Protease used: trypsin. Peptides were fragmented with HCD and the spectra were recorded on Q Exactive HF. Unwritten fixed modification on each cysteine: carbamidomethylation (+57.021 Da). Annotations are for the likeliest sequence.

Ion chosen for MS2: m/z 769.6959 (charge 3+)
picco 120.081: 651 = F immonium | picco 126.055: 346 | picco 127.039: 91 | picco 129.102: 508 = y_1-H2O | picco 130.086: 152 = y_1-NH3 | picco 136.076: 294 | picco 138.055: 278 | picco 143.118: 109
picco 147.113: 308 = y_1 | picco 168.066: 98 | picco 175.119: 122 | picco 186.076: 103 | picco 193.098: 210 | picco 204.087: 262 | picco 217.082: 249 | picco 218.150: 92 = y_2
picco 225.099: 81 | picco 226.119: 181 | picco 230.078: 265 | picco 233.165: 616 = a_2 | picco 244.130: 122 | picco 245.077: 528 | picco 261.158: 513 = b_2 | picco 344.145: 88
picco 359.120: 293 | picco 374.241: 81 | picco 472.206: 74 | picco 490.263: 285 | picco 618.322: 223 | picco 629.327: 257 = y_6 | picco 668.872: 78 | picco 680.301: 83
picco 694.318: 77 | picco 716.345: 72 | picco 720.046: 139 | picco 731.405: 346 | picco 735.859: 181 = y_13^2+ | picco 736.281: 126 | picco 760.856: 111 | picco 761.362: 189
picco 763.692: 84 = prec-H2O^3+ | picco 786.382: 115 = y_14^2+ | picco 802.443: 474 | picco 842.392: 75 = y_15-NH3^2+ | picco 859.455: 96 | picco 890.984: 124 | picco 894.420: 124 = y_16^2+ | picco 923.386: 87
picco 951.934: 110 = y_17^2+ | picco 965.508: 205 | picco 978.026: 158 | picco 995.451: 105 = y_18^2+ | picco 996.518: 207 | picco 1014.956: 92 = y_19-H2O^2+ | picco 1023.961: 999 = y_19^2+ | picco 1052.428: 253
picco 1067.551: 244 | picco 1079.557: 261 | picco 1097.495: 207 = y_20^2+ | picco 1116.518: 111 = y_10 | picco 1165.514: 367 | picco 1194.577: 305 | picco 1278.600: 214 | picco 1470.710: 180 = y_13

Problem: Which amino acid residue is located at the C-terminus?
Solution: Residue: lysine (K).

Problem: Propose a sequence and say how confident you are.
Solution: LFGSDSETPEKTEEQPQGEAK (99%)

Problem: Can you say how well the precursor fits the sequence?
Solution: Referenced to the computed m/z of 769.6923, the error is +4.7 ppm.

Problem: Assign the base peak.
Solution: mz=1023.961; ion=y_19^2+; description=the last 19 residues (GSDSETPEKTEEQPQGEAK), charge 2+